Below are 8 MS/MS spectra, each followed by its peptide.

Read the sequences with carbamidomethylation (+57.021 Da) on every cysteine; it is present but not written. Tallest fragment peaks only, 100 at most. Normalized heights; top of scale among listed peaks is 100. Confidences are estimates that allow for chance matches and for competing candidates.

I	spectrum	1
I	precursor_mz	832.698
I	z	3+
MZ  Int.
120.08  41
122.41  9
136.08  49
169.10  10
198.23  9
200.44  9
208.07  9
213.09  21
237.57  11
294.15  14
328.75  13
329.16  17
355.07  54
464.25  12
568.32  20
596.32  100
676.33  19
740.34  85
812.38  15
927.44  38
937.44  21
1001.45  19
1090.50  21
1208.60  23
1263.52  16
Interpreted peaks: 120.08 [imm. F], 136.08 [imm. Y], 169.10 [int(PA)], 213.09 [int(PD)], 294.15 [y2], 329.16 [b3], 568.32 [a6], 596.32 [b6], 676.33 [y6-CH4SO], 740.34 [y6], 927.44 [b9], 937.44 [y9-CH4SO], 1001.45 [y9], 1090.50 [b10]
Proposed peptide: GRDVPAPSM(ox)YFEEGGFPDYAM(ox)K 0.90
Formula: C111H158N26O36S2 | Measured neutral mass: 2495.072 Da | Order not fixed by the main ion series: G1-D3, V4-A6, P7-M9, F11-E13, G14-F16, P17-A20, M21-K22

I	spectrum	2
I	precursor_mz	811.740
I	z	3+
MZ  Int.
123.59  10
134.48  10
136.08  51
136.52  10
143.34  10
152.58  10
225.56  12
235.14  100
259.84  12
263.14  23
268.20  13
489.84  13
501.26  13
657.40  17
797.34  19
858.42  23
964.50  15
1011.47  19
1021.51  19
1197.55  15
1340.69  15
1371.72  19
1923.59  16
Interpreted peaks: 136.08 [imm. Y], 235.14 [a2], 263.14 [b2], 657.40 [y6], 858.42 [y15 2+], 964.50 [y17 2+], 1021.51 [y18 2+], 1371.72 [y12]
Proposed peptide: YVENVIENTFLDDHSPLSGRK 0.90
Formula: C107H165N29O36 | From protein: Uncharacterized protein LOC113502786 isoform X1 (LOC113502786, A0A7E5WHV9) | Species: Trichoplusia ni | Measured neutral mass: 2432.198 Da | Order not fixed by the main ion series: Y1-V2, V5-I6, E7-T9, F10-S15, P16-K21

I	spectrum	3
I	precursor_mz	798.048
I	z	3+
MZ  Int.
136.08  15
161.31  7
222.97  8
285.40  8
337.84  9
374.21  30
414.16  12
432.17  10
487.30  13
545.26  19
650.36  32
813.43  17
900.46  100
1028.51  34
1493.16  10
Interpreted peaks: 136.08 [imm. Y], 374.21 [y3], 414.16 [b4-H2O], 432.17 [b4], 487.30 [y4], 545.26 [b5], 650.36 [y5], 813.43 [y6], 900.46 [y7], 1028.51 [y8]
Proposed peptide: TDSQIFEDSVELQSYYIAQR 0.90
Formula: C105H158N26O38 | Measured neutral mass: 2391.122 Da | Order not fixed by the main ion series: T1-Q4, F6-L12, A18-R20

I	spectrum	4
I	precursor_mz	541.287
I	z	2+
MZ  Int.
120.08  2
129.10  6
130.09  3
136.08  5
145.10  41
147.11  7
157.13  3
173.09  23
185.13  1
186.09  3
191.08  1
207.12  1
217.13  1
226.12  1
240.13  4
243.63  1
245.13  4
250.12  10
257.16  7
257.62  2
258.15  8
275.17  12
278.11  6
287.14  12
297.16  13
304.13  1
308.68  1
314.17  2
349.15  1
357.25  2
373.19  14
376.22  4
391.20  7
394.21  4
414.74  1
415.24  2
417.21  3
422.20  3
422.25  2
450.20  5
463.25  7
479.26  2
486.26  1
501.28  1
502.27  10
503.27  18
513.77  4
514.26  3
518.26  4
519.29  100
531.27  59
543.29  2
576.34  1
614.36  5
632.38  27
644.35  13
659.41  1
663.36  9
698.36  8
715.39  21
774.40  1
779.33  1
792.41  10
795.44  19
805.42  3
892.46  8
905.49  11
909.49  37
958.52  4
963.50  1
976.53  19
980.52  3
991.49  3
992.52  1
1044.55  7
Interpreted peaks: 120.08 [imm. F], 129.10 [y1-H2O], 130.09 [y1-NH3], 136.08 [imm. Y], 145.10 [a2], 147.11 [y1], 173.09 [b2], 186.09 [int(AN)], 217.13 [int(PF-CO)], 245.13 [int(PF)], 250.12 [int(NY-CO)], 257.16 [y2-H2O], 258.15 [y2-NH3], 275.17 [y2], 278.11 [int(NY)], 287.14 [b3], 349.15 [int(ANY)], 373.19 [int(PFQ)], 391.20 [int(NYL)], 450.20 [b4], 501.28 [y4-H2O], 502.27 [y4-NH3], 519.29 [y4], 632.38 [y5], 795.44 [y6], 892.46 [y7-NH3], 909.49 [y7], 963.50 [y8-NH3], 980.52 [y8]
Proposed peptide: TANYLPFQK 0.99
Formula: C51H76N12O14 | From protein: Uncharacterized protein LOC113493554 (LOC113493554, A0A7E5VGF7) | Species: Trichoplusia ni | Measured neutral mass: 1080.559 Da | Order not fixed by the main ion series: P6-F7

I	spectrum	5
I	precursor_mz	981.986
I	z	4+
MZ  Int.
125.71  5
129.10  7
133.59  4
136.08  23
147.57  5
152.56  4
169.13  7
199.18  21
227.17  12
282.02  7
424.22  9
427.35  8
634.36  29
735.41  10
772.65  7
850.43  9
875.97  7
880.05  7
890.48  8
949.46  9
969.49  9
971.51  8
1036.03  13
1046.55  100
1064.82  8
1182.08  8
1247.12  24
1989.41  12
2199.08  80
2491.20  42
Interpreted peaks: 129.10 [y1-H2O], 136.08 [imm. Y], 199.18 [a2], 227.17 [b2], 424.22 [y3], 634.36 [y5], 735.41 [y6], 850.43 [y7], 969.49 [b8], 971.51 [b16 2+], 1036.03 [b17 2+], 1046.55 [y9], 2199.08 [b18], 2491.20 [b20]
Proposed peptide: LIVDEENRKPVEENLYEQYELM(ox)QPVDTPLYNK 0.90
Formula: C174H270N42O59S | From protein: Ankyrin-1-like isoform X1 (LOC113497879, A0A7E5VYS0) | Species: Trichoplusia ni | Measured neutral mass: 3923.915 Da | Order not fixed by the main ion series: V3-R8, K9-Y16, Y19-E20, L21-Q23, P24-V25, P28-L29, Y30-K32

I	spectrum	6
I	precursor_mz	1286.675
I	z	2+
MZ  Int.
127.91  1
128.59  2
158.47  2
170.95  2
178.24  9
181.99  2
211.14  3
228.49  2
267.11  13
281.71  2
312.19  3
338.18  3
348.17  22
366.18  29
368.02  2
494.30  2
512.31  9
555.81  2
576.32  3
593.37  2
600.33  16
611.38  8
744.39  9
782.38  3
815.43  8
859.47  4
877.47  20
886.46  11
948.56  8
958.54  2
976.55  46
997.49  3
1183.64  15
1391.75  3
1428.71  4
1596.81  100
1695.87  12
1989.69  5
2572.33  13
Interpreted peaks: 211.14 [int(PL)], 267.11 [b2], 312.19 [int(PLT)], 338.18 [a3], 348.17 [b3-H2O], 366.18 [b3], 512.31 [int(PLTSL)], 576.32 [b5], 600.33 [y5], 611.38 [int(PLTSLV)], 744.39 [y7], 815.43 [y8], 859.47 [b8-H2O], 877.47 [b8], 886.46 [y9], 958.54 [b9-H2O], 976.55 [b9], 1183.64 [y12], 1428.71 [y15], 1596.81 [y17], 1695.87 [y18], 2572.33 [p]
Proposed peptide: HEVPLTSLVPAGGMPSIAAGSPINEK 0.90
Formula: C113H186N30O36S | From protein: 2-oxoglutarate dehydrogenase, mitochondrial (LOC113495459, A0A7E5VP95) | Species: Trichoplusia ni | Measured neutral mass: 2571.335 Da | Order not fixed by the main ion series: H1-E2, P4-L5, T6-L8, P10-A11, G12-M14, P15-I17, G20-S21, P22-K26

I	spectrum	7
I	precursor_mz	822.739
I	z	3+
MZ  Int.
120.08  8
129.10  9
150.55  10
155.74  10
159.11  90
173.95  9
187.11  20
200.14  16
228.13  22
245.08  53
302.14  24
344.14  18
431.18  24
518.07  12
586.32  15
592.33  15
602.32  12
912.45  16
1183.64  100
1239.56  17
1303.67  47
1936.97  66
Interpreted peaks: 120.08 [imm. F], 129.10 [y1-H2O], 159.11 [a2], 187.11 [b2], 200.14 [int(QV-CO)], 228.13 [int(QV)], 245.08 [int(DE)], 302.14 [b3], 344.14 [int(VDE)], 431.18 [b4], 586.32 [y5], 912.45 [y17 2+], 1183.64 [y11], 1936.97 [y18]
Proposed peptide: SVDEVLGYFGTDPDKGLSPDQVK 0.90
Formula: C109H168N26O39 | Measured neutral mass: 2465.195 Da | Order not fixed by the main ion series: S1-V2, G7-D12, P13-S18, P19-K23

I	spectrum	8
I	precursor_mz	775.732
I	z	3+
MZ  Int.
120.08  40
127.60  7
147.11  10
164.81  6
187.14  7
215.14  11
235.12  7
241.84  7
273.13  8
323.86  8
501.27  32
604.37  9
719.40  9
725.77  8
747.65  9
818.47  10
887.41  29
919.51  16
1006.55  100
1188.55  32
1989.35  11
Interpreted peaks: 120.08 [imm. F], 147.11 [y1], 215.14 [y4-NH3 2+], 501.27 [b5], 604.37 [y6], 719.40 [y7], 818.47 [y8], 887.41 [b9], 919.51 [y9], 1006.55 [y10], 1188.55 [b12-H2O]
Proposed peptide: KADSVPSDSFATISTVDTGLSVK 0.90
Formula: C100H165N25O38 | From protein: Uncharacterized protein LOC113508667 (LOC113508667, A0A7E5X2W0) | Species: Trichoplusia ni | Measured neutral mass: 2324.174 Da | Order not fixed by the main ion series: K1-V5, P6-S9, F10-I13, T18-V22

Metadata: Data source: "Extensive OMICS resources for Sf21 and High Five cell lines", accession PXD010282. The study's record names Spodoptera frugiperda and Trichoplusia ni. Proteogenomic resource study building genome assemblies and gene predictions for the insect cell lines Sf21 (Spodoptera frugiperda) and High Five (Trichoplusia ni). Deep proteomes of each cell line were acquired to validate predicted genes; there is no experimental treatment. Digestion was done with trypsin. Multiply charged fragments may be listed at their singly charged m/z, since the data were charge-deconvoluted.